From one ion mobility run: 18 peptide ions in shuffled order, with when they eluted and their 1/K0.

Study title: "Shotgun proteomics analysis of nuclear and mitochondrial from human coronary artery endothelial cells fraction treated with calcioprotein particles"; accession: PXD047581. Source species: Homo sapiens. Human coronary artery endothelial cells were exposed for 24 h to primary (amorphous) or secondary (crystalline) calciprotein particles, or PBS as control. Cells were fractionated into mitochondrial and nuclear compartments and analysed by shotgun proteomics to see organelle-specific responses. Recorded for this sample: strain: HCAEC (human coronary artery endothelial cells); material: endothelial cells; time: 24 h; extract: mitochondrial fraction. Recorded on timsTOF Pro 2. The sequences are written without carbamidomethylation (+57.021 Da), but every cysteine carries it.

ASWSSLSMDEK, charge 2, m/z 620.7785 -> 1/K0 0.901, RT 23.0 min
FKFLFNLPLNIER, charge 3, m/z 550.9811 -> 1/K0 0.790, RT 49.7 min
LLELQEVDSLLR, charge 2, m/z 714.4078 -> 1/K0 0.964, RT 47.5 min
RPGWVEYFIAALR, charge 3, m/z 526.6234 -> 1/K0 0.821, RT 49.5 min
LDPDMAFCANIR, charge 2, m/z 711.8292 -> 1/K0 0.957, RT 33.6 min
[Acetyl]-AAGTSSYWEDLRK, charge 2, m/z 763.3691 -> 1/K0 1.040, RT 29.0 min
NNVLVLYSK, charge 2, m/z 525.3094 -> 1/K0 0.859, RT 24.2 min
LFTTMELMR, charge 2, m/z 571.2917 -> 1/K0 0.876, RT 36.3 min
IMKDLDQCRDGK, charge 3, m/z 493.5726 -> 1/K0 0.758, RT 8.3 min
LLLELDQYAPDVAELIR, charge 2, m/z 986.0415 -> 1/K0 1.165, RT 52.2 min
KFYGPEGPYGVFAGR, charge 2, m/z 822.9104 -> 1/K0 1.044, RT 29.5 min
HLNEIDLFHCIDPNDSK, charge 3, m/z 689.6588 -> 1/K0 0.914, RT 34.3 min
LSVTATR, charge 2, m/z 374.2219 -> 1/K0 0.738, RT 9.9 min
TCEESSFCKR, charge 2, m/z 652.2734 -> 1/K0 0.919, RT 7.7 min
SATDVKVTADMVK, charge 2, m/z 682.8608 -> 1/K0 0.976, RT 16.8 min
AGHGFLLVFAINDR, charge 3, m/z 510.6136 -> 1/K0 0.794, RT 42.8 min
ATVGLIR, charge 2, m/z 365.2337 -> 1/K0 0.750, RT 15.4 min
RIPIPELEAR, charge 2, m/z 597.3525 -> 1/K0 0.898, RT 26.1 min